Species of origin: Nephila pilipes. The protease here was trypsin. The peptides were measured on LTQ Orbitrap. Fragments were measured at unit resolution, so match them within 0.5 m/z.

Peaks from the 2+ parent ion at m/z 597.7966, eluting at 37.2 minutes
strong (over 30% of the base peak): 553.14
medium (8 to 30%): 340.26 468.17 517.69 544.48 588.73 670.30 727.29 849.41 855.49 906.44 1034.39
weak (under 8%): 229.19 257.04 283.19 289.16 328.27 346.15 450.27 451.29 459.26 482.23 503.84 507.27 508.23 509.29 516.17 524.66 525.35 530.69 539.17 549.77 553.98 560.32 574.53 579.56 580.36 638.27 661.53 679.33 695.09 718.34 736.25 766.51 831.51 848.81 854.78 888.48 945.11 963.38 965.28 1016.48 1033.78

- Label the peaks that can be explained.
  346.15 → y(5)
459.26 → y(6) +L
516.17 → y(7) +G
670.30 → y(9) +PG
727.29 → y(10) +G
855.49 → y(11) +Q
340.26 → b(4)
468.17 → b(5) +Q
525.35 → b(6) +G
679.33 → b(8) +PG
736.25 → b(9) +G
849.41 → b(10) +L
906.44 → b(11) +G
963.38 → b(12) +G
1034.39 → b(13) +A
451.29 → b(5)-NH3
831.51 → b(10)-H2O
888.48 → b(11)-H2O
1016.48 → b(13)-H2O
588.73 → parent-H2O^2+

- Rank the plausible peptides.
  GPGQQGPGGLGGAAA (0.99)

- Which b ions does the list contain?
  b4, b5, b6, b8, b9, b10, b11, b12 and b13.